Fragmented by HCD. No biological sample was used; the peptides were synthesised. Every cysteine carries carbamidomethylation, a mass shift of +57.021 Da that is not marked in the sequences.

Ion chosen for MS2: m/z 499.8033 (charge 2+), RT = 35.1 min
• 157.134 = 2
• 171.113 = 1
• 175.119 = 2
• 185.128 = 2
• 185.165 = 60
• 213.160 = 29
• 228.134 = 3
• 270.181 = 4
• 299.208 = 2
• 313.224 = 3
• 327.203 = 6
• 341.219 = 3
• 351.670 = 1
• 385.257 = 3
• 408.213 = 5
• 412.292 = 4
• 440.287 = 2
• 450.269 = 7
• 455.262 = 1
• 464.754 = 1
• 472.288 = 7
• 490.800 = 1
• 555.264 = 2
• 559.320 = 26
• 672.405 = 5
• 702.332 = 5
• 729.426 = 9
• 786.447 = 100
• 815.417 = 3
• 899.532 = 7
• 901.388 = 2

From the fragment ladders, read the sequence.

Precursor record: m/z 499.8033 | charge 2+ | neutral mass 997.592 Da.

y series, C-terminal end first, starting from the mass of water plus a proton (19.018):
y1 175.119: +156.101 = R
y3 385.257: +210.138 = tentatively L/I + P, order unknown
y4 472.288: +87.031 = S
y5 559.320: +87.032 = S
y6 672.405: +113.085 = L/I
y7 729.426: +57.021 = G
y8 786.447: +57.021 = G
y9 899.532: +113.085 = L/I
Delta (MH+ - last y): 99.07 = V

b ladder (N-terminus first), start = proton (1.007):
b2 213.160: +212.153 = tentatively L/I + V, order unknown
b3 270.181: +57.021 = G
b4 327.203: +57.022 = G
b5 440.287: +113.084 = L/I

Partial sequence: VLGGLSS[210.138]R. Each L may be isoleucine.

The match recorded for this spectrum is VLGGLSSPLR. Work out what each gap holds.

PL accounts for the 210.138 gap (calc. 210.137).
The whole peptide comes to 997.592 Da, against 997.592 measured.

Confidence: 99%
Fragment matches: y8 786.447; a2 185.165; b2 213.160; y5 559.320; y7 729.426; y9 899.532; y4 472.288; y9^2+ 450.269; b4 327.203; y6 672.405; a5 412.292; b3 270.181; y3 385.257; int. LGGL 341.219; int. LGG 228.134; b5 440.287; y1 175.119; a4 299.208; y4-NH3 455.262; int. LG 171.113; prec-H2O^2+ 490.800